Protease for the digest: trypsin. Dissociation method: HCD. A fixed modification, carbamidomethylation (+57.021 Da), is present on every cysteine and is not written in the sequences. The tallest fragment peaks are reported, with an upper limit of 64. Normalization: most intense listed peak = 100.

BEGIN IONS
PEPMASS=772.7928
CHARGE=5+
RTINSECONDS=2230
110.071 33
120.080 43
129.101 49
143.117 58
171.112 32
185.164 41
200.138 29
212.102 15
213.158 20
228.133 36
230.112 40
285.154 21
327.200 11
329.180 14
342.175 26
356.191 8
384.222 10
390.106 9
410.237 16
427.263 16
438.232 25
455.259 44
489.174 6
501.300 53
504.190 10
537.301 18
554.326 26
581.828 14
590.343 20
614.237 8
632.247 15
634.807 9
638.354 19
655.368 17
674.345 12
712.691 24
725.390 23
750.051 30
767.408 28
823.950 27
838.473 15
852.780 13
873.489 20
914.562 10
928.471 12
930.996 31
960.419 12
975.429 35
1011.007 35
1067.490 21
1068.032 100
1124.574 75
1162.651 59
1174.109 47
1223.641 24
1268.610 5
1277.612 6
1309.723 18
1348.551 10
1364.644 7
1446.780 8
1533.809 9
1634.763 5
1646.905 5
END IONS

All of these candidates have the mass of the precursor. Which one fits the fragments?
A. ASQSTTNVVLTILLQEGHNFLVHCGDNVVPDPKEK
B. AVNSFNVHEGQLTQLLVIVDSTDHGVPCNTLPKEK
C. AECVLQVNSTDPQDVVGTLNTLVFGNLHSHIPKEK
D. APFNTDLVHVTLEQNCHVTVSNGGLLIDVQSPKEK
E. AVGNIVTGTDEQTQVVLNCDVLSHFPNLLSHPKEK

Answer: E

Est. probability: 0.99
Ion assignments:
* 110.071 = immonium H
* 120.080 = immonium F
* 129.101 = y1-H2O
* 143.117 = a2
* 171.112 = b2
* 185.164 = internal-IV-CO
* 200.138 = a3
* 212.102 = internal-PN
* 213.158 = internal-IV
* 228.133 = b3
* 230.112 = internal-QT
* 285.154 = internal-GNI
* 327.200 = internal-NIV
* 329.180 = internal-TQV
* 342.175 = b4
* 384.222 = internal-VGNI
* 390.106 = internal-NCD
* 427.263 = a5
* 438.232 = b5-NH3
* 455.259 = b5
* 489.174 = internal-NCDV
* 501.300 = y4
* 537.301 = b6-NH3
* 554.326 = b6
* 581.828 = y10 2+
* 638.354 = y5
* 655.368 = b7
* 674.345 = y17 3+
* 725.390 = y6
* 750.051 = y19 3+
* 767.408 = y13 2+
* 823.950 = y14 2+
* 838.473 = y7
* 873.489 = y15 2+
* 928.471 = b10
* 930.996 = y16 2+
* 1011.007 = y17 2+
* 1068.032 = y18 2+
* 1124.574 = y19 2+
* 1162.651 = y10
* 1174.109 = y20 2+
* 1223.641 = y21 2+
* 1268.610 = b13-H2O
* 1309.723 = y11
* 1446.780 = y12
* 1533.809 = y13
* 1646.905 = y14